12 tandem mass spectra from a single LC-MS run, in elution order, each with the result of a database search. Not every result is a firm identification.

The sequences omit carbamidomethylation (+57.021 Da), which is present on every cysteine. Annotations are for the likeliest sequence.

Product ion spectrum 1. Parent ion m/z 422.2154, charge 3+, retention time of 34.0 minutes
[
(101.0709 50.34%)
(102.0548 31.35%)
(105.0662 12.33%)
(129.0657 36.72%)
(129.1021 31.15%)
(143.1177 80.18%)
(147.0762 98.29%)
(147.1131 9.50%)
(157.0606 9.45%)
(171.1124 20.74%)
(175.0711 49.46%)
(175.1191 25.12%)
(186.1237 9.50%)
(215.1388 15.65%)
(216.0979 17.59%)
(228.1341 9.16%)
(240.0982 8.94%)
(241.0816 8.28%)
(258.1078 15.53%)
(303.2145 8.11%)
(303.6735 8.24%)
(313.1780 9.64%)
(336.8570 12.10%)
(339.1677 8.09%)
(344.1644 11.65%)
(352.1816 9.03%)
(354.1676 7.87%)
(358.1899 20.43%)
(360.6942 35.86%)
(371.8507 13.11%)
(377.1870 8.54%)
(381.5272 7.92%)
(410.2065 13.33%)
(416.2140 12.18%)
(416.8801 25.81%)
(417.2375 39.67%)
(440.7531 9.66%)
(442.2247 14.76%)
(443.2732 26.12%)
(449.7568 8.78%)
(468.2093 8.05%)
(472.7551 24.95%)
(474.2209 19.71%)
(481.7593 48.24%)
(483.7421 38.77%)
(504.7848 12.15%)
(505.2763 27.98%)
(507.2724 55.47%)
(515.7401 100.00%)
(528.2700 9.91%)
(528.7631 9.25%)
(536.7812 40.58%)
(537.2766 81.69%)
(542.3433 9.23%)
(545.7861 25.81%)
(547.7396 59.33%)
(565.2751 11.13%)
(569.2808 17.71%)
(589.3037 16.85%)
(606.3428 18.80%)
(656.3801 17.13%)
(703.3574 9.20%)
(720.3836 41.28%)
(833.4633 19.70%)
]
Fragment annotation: 101.0709 [Q immonium], 102.0548 [E immonium], 147.0762 [a2], 157.0606 [b2-H2O], 175.0711 [b2], 175.1191 [y1], 216.0979 [internal-SQ], 228.1341 [internal-IN], 240.0982 [internal-QE-H2O], 258.1078 [internal-QE], 303.2145 [y2], 303.6735 [y5++], 352.1816 [y6-NH3++], 360.6942 [y6++], 416.2140 [prec-H2O+++], 417.2375 [y7++], 443.2732 [y4-CH4SO], 449.7568 [y8-CH4SO++], 472.7551 [y8-H2O++], 481.7593 [y8++], 507.2724 [y4], 536.7812 [y9-H2O++], 537.2766 [y9-NH3++], 542.3433 [y5-CH4SO], 545.7861 [y9++], 589.3037 [y10++], 606.3428 [y5], 656.3801 [y6-CH4SO], 703.3574 [y6-NH3], 720.3836 [y6], 833.4633 [y7]
Possible identities:
1) SSQEINVGM(ox)KR	99%

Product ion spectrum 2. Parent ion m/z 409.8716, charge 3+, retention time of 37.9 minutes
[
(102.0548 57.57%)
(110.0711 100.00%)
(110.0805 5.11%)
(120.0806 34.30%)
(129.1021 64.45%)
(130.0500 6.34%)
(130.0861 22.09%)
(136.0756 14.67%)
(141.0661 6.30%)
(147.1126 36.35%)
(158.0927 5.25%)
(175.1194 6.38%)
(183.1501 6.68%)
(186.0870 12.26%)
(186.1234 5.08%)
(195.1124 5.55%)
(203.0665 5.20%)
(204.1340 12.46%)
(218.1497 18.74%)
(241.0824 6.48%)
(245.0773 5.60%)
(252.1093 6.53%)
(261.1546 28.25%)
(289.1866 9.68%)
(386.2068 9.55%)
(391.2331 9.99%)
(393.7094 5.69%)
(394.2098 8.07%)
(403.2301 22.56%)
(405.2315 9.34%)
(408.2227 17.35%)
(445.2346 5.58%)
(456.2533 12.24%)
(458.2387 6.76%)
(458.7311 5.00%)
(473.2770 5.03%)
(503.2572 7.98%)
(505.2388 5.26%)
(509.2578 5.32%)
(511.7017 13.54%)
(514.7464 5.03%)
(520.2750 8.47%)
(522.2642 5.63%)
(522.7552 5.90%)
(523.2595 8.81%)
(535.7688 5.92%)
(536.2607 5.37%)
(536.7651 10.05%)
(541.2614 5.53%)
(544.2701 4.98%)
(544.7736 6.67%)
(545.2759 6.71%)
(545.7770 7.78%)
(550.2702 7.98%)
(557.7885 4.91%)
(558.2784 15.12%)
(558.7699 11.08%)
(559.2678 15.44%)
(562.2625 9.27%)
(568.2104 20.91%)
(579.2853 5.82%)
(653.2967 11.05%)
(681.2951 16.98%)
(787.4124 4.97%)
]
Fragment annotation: 102.0548 [E immonium], 120.0806 [F immonium], 129.1021 [y1-H2O], 130.0861 [y1-NH3], 136.0756 [Y immonium], 147.1126 [y1], 186.1234 [y2-H2O], 204.1340 [y2], 261.1546 [y3], 391.2331 [b3], 408.2227 [y4], 505.2388 [y5-NH3], 520.2750 [b4], 522.2642 [y5], 562.2625 [y6-NH3], 579.2853 [y6]
Possible identities:
1) KYVEEGNFGGK	99%

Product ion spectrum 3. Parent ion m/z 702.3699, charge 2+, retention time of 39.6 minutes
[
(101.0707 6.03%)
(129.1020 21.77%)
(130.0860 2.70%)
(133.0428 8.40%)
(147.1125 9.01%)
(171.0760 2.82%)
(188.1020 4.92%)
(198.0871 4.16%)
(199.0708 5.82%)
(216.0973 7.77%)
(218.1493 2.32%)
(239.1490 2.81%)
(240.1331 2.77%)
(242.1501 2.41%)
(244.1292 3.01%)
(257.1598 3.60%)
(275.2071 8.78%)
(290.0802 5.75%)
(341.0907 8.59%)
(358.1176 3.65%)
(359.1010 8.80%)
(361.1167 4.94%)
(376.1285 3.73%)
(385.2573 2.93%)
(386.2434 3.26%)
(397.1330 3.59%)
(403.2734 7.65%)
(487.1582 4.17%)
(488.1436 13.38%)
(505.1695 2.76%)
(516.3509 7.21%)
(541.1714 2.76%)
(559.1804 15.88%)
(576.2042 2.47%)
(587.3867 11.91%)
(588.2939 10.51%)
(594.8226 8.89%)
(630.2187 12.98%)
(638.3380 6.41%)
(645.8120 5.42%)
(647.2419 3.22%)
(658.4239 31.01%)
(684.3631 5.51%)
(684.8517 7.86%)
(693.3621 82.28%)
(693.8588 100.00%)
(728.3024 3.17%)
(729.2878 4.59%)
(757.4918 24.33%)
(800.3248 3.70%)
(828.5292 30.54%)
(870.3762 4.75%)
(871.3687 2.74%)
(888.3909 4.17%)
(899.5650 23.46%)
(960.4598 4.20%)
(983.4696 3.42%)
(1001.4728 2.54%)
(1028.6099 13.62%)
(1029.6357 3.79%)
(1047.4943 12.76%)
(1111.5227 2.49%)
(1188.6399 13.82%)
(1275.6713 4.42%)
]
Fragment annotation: 101.0707 [a1], 129.1020 [y1-H2O], 130.0860 [y1-NH3], 133.0428 [C(cam) immonium], 147.1125 [y1], 188.1020 [a2], 198.0871 [b2-H2O], 199.0708 [b2-NH3], 216.0973 [b2], 242.1501 [internal-IQ], 257.1598 [internal-QK], 275.2071 [y2], 290.0802 [internal-CE], 358.1176 [b3-H2O], 359.1010 [b3-NH3], 361.1167 [internal-CEA], 376.1285 [b3], 385.2573 [y3-H2O], 386.2434 [y3-NH3], 487.1582 [b4-H2O], 488.1436 [b4-NH3], 505.1695 [b4], 516.3509 [y4], 559.1804 [b5-NH3], 576.2042 [b5], 587.3867 [y5], 594.8226 [y11++], 630.2187 [b6-NH3], 638.3380 [y12++], 647.2419 [b6], 658.4239 [y6], 693.3621 [prec-H2O++], 693.8588 [prec-NH3++], 728.3024 [b7-H2O], 729.2878 [b7-NH3], 757.4918 [y7], 800.3248 [b8-NH3], 828.5292 [y8], 870.3762 [b9-H2O], 871.3687 [b9-NH3], 888.3909 [b9], 899.5650 [y9], 1001.4728 [b10], 1028.6099 [y10], 1111.5227 [b11-H2O], 1188.6399 [y11], 1275.6713 [y12]
Possible identities:
1) QSCEAAVAAIQKK	99%

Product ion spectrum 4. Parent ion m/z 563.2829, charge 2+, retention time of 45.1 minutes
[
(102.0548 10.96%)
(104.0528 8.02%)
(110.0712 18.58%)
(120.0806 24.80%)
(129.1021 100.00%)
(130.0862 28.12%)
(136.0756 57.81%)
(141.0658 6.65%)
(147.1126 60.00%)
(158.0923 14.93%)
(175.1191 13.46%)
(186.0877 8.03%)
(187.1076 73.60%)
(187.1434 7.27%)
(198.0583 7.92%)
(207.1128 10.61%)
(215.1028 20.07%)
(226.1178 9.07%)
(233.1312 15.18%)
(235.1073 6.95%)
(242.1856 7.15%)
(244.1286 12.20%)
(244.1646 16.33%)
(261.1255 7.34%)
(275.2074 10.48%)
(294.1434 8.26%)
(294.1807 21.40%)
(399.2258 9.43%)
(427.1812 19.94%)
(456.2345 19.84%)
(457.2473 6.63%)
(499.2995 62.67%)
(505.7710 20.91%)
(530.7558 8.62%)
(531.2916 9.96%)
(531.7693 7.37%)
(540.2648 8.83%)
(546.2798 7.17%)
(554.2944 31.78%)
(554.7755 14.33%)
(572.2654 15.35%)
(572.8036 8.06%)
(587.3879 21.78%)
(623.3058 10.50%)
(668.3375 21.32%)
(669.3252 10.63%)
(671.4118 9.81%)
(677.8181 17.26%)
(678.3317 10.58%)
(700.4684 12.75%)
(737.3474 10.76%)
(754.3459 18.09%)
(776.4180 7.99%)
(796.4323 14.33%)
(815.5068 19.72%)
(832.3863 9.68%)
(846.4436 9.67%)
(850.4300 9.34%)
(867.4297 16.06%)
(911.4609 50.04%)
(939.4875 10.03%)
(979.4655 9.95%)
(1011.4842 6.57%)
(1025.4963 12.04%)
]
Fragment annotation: 120.0806 [F immonium], 129.1021 [y1-H2O], 130.0862 [y1-NH3], 136.0756 [Y immonium], 147.1126 [y1], 187.1076 [a2], 215.1028 [b2], 244.1286 [internal-DK], 261.1255 [internal-PY], 294.1807 [y2], 456.2345 [y7++], 457.2473 [y3], 505.7710 [y8++], 554.2944 [y4], 554.7755 [prec-NH3++], 572.2654 [b5], 668.3375 [y5], 669.3252 [b6], 796.4323 [y6], 832.3863 [b7], 911.4609 [y7], 979.4655 [b8]
Possible identities:
1) DVDKNPYFK	99%

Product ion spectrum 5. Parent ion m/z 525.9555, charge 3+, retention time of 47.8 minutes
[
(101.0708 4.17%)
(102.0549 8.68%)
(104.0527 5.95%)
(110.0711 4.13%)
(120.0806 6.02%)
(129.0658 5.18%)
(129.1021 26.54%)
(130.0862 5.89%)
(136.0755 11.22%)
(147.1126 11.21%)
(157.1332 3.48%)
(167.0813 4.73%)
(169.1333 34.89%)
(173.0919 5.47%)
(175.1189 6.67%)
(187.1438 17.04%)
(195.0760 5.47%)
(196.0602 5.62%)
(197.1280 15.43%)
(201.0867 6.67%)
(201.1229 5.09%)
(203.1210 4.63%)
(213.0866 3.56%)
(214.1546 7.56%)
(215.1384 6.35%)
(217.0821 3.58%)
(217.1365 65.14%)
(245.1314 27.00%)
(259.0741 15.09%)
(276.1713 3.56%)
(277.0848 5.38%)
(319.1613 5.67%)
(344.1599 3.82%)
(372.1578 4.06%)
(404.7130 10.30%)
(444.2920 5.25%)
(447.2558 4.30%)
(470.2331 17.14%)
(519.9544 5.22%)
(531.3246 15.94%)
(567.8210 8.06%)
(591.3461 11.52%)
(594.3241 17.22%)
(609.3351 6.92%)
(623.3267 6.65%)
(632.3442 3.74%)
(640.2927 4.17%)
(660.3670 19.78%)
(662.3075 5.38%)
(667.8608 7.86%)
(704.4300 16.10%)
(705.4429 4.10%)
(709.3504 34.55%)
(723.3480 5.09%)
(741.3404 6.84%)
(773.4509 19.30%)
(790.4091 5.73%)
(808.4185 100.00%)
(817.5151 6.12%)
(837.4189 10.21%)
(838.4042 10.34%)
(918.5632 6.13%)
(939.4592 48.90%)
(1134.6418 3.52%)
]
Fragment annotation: 101.0708 [a1], 102.0549 [E immonium], 129.1021 [y1-H2O], 130.0862 [y1-NH3], 147.1126 [y1], 214.1546 [a2], 519.9544 [prec-H2O+++], 567.8210 [y10++], 591.3461 [y5], 632.3442 [y11++], 640.2927 [b6-H2O], 667.8608 [y12++], 704.4300 [y6], 741.3404 [b7-H2O], 817.5151 [y7], 918.5632 [y8], 1134.6418 [y10]
Possible identities:
1) QIAESETLLNTTKK	90%
Further peaks fit a co-eluting peptide: IMVDFKGDK [z=2] - 245.1314 [b2], 319.1613 [y3], 447.2558 [y4], 594.3241 [y5], 709.3504 [y6], 808.4185 [y7], 939.4592 [y8]

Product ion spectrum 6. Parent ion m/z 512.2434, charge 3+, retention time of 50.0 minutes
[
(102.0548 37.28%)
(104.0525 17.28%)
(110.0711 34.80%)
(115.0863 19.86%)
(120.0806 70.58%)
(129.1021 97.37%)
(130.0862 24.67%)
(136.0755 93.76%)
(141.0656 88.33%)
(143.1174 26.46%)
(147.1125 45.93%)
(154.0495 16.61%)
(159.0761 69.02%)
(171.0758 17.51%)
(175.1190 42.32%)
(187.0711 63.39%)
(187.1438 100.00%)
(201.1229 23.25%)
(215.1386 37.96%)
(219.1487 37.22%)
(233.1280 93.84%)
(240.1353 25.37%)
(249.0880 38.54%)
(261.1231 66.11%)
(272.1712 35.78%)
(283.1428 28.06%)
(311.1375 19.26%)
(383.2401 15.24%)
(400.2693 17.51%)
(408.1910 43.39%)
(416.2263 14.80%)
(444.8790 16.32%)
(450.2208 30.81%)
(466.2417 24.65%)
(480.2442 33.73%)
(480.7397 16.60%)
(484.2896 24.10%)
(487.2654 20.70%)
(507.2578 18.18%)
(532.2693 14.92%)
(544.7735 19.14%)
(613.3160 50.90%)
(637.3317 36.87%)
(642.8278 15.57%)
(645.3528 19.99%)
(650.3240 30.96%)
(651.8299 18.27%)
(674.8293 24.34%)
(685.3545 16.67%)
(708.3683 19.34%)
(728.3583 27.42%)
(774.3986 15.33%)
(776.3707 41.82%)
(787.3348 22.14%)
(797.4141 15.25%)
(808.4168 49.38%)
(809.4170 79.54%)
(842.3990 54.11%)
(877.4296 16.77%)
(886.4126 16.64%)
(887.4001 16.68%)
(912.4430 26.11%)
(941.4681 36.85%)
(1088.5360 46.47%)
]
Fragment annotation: 102.0548 [E immonium], 110.0711 [H immonium], 120.0806 [F immonium], 129.1021 [y1-H2O], 130.0862 [y1-NH3], 136.0755 [Y immonium], 147.1125 [y1], 159.0761 [a2], 187.0711 [b2], 383.2401 [y3], 408.1910 [internal-PYF], 450.2208 [y11+++], 484.2896 [y4], 507.2578 [internal-PYFV], 544.7735 [y9++], 674.8293 [y11++], 728.3583 [y6], 842.3990 [y7], 941.4681 [y8], 1088.5360 [y9]
Possible identities:
1) ADPYFVNDETHVK	99%
Further peaks fit a co-eluting peptide: HFDGTTGAVYASPGR [z=3] - 175.1190 [y1], 416.2263 [y4], 487.2654 [y5], 650.3240 [y6], 787.3348 [b8]

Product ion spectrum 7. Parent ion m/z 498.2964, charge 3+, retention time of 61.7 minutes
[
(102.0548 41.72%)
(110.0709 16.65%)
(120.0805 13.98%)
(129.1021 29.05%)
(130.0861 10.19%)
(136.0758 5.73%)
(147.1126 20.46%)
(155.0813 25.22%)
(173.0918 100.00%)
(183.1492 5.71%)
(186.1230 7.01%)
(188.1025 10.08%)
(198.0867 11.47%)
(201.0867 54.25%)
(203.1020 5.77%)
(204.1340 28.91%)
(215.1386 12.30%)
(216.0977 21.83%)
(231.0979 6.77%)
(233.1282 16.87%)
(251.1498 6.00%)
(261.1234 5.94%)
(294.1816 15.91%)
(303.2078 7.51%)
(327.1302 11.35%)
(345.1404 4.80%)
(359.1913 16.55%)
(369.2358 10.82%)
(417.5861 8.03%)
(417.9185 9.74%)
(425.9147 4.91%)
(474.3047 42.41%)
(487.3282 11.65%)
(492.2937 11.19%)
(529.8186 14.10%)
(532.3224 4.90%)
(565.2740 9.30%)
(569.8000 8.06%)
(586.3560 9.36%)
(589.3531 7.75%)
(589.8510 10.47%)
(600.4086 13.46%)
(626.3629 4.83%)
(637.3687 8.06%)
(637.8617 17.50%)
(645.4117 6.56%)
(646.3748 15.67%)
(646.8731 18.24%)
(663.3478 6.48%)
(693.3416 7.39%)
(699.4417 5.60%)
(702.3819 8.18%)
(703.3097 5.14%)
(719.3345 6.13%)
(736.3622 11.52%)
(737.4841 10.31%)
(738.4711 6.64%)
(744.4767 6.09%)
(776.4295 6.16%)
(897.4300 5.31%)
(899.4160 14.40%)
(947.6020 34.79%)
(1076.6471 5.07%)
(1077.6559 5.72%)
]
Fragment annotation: 102.0548 [a1], 110.0709 [H immonium], 129.1021 [y1-H2O], 130.0861 [y1-NH3], 147.1126 [y1], 215.1386 [a2], 359.1913 [y3], 417.5861 [y11+++], 417.9185 [y11+++ iso1], 492.2937 [prec-H2O+++], 586.3560 [y5], 663.3478 [b6-H2O], 699.4417 [y6], 776.4295 [b7-H2O]
Possible identities:
1) EIHITSLLVKPDK	90%

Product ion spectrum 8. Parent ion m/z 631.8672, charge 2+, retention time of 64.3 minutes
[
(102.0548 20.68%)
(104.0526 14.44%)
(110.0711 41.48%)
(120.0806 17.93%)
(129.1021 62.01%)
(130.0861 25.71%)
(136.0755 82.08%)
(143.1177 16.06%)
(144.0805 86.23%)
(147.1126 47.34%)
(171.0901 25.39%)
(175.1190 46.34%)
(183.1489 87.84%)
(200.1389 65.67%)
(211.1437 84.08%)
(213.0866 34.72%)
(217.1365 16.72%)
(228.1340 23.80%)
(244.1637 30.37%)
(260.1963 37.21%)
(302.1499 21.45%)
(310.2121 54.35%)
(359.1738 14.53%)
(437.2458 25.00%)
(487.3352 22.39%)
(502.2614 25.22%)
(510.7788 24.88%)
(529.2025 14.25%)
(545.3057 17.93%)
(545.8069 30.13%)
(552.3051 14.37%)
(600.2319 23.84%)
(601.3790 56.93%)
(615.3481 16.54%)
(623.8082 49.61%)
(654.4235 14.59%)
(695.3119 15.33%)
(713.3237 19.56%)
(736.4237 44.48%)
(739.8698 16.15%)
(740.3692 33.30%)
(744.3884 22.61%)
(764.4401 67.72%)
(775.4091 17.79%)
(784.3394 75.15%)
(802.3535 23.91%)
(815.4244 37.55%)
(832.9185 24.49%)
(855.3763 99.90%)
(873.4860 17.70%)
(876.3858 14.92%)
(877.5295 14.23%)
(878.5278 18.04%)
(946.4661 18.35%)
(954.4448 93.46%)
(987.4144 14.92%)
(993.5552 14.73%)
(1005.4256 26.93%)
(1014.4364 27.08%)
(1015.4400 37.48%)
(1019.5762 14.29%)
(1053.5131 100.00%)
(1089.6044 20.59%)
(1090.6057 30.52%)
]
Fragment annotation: 104.0526 [M immonium], 110.0711 [H immonium], 129.1021 [y1-H2O], 130.0861 [y1-NH3], 147.1126 [y1], 217.1365 [a2], 244.1637 [y2], 359.1738 [b3], 654.4235 [y6], 1019.5762 [b9]
Possible identities:
1) MINIHPSLLPK	65%
Further peaks fit a co-eluting peptide: EDFHAIYELK [z=2] - 260.1963 [y2], 529.2025 [b4], 552.3051 [y4], 713.3237 [b6], 736.4237 [y6], 873.4860 [y7], 876.3858 [b7], 1005.4256 [b8]

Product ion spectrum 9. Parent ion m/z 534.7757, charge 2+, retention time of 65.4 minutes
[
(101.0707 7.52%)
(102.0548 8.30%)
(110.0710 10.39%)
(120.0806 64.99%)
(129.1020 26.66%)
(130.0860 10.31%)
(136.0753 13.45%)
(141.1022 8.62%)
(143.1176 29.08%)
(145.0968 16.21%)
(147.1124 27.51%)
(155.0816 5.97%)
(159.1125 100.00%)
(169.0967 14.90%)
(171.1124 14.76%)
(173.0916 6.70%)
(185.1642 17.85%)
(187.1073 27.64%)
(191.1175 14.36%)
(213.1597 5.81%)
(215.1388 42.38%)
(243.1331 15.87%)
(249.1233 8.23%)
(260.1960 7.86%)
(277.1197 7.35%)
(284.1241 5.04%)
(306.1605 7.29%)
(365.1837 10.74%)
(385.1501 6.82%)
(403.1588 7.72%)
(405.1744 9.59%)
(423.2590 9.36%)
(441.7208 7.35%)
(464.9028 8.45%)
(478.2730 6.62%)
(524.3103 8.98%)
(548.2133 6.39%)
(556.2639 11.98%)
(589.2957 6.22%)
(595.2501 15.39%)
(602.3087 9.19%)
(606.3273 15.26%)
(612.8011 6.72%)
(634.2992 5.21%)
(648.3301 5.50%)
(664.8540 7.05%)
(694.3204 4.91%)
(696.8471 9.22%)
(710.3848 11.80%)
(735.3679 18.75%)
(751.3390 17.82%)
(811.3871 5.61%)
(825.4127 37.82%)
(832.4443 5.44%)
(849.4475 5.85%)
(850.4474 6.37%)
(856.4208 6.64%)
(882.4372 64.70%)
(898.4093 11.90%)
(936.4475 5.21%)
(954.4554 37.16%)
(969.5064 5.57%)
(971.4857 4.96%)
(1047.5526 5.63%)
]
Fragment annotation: 101.0707 [Q immonium], 102.0548 [E immonium], 120.0806 [F immonium], 129.1020 [y1-H2O], 130.0860 [y1-NH3], 147.1124 [y1], 159.1125 [a2], 169.0967 [b2-H2O], 187.1073 [b2], 365.1837 [y3], 405.1744 [internal-FEQ], 441.7208 [y7++], 478.2730 [y4], 589.2957 [y5-NH3], 606.3273 [y5], 735.3679 [y6], 882.4372 [y7]
Possible identities:
1) SVFEQLSMK	99%

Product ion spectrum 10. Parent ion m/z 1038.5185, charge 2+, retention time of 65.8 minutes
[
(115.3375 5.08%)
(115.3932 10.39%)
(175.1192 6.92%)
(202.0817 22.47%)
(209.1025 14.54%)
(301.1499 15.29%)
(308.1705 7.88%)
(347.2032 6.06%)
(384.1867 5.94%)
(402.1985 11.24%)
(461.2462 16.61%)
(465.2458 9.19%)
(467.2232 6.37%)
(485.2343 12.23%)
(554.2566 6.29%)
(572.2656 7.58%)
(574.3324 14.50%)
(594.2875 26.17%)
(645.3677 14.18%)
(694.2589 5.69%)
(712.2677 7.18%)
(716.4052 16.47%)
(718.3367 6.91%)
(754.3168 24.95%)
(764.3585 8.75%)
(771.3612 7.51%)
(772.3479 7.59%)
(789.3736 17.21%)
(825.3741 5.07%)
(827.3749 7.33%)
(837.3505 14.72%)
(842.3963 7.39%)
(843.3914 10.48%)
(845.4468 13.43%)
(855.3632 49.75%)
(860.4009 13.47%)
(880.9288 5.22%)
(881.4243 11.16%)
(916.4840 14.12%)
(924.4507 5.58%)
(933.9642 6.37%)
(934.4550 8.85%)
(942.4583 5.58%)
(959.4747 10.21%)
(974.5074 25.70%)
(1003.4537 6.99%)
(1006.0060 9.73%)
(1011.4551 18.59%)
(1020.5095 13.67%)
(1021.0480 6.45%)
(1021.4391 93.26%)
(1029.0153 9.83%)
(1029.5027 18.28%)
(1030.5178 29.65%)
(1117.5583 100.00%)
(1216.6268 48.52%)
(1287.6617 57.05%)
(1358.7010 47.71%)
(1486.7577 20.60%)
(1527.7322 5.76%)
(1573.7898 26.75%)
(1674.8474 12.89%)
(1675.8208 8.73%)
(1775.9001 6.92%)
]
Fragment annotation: 175.1192 [y1], 202.0817 [b2], 301.1499 [b3], 347.2032 [y3], 384.1867 [b4-H2O], 402.1985 [b4], 461.2462 [y4], 485.2343 [b5-H2O], 572.2656 [b6-H2O], 574.3324 [y5], 645.3677 [y6], 716.4052 [y7], 718.3367 [b7], 771.3612 [b8-H2O], 772.3479 [b8-NH3], 789.3736 [b8], 842.3963 [b9-H2O], 843.3914 [b9-NH3], 845.4468 [y8], 916.4840 [y9], 942.4583 [b10-NH3], 959.4747 [b10], 1030.5178 [y10], 1117.5583 [y11], 1216.6268 [y12], 1287.6617 [y13], 1358.7010 [y14], 1486.7577 [y15], 1573.7898 [y16], 1674.8474 [y17], 1775.9001 [y18]
Possible identities:
1) SNVTTSQAAVSNAEAALNTAR	99%

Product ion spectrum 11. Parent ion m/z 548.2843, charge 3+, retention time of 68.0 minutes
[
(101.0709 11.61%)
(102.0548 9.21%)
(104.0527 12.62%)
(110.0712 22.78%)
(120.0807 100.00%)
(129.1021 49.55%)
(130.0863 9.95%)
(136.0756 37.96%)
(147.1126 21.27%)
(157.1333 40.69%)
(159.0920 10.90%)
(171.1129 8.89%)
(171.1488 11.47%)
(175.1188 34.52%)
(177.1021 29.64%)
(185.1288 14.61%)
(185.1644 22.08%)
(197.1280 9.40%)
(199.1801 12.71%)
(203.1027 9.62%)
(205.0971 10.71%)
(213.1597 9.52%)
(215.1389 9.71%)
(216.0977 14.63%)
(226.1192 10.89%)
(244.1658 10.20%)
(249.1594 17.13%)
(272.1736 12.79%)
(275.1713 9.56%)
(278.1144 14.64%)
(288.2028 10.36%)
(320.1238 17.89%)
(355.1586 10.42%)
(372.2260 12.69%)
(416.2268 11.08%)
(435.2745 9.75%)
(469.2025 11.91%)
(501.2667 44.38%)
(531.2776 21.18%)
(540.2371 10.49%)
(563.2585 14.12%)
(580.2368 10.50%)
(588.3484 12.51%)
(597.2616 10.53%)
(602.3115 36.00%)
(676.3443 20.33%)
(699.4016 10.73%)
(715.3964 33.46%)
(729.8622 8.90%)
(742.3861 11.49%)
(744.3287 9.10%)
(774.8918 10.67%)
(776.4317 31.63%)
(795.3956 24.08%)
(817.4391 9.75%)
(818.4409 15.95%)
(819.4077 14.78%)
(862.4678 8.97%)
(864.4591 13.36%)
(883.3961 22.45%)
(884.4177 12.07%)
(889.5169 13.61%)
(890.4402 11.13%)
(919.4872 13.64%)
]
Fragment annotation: 102.0548 [E immonium], 120.0807 [F immonium], 129.1021 [y1-H2O], 130.0863 [y1-NH3], 147.1126 [y1], 157.1333 [a2], 185.1288 [b2], 226.1192 [internal-PAG], 275.1713 [y3], 355.1586 [internal-PAGE], 469.2025 [internal-PAGEN], 501.2667 [y5], 540.2371 [internal-PAGENA], 602.3115 [y6], 715.3964 [y7], 729.8622 [y15++], 862.4678 [y8], 919.4872 [y9]
Possible identities:
1) ALPAGENAGFLTPEGAK	99%

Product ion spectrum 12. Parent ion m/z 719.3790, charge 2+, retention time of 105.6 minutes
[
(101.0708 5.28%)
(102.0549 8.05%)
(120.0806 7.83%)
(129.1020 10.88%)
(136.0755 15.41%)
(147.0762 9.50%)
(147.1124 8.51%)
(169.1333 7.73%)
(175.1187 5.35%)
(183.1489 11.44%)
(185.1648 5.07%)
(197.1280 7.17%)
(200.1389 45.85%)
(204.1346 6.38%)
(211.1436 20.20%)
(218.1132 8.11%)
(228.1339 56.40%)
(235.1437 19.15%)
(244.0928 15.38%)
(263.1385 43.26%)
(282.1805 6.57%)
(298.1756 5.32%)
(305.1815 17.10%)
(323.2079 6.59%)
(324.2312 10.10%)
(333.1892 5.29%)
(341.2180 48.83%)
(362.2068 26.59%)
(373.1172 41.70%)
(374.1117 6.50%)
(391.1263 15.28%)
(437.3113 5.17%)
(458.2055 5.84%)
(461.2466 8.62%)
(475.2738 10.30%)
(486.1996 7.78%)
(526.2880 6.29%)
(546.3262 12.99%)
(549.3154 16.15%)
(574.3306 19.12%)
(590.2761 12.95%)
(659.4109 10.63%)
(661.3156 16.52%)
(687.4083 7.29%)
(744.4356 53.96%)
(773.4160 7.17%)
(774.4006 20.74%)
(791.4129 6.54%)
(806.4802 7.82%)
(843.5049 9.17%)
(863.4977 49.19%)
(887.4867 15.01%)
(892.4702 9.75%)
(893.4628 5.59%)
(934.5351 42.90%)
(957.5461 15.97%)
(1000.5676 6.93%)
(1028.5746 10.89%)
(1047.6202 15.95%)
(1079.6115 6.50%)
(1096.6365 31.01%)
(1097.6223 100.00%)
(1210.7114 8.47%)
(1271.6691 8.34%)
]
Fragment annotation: 102.0549 [a1], 120.0806 [F immonium], 129.1020 [y1-H2O], 147.1124 [y1], 204.1346 [y2], 244.0928 [b2], 305.1815 [y3], 373.1172 [b3-H2O], 391.1263 [b3], 486.1996 [b4-H2O], 546.3262 [y6], 659.4109 [y7], 806.4802 [y8], 863.4977 [y9], 934.5351 [y10], 1047.6202 [y11]
Possible identities:
1) ENM(ox)LAGFIAGITGK	90%
Further peaks fit a co-eluting peptide: VYVLPVTIDQANVGILQSAR [z=3] - 175.1187 [y1], 263.1385 [b2], 333.1892 [y3], 362.2068 [b3], 461.2466 [y4], 574.3306 [y5], 744.4356 [y7], 843.5049 [y8], 957.5461 [y9], 1000.5676 [b9], 1271.6691 [y12]

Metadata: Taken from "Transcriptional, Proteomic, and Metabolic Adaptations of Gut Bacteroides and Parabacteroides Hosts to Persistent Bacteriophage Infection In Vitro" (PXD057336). Proteins were digested with trypsin. Fragment spectra were generated by HCD and measured on Orbitrap Exploris 480.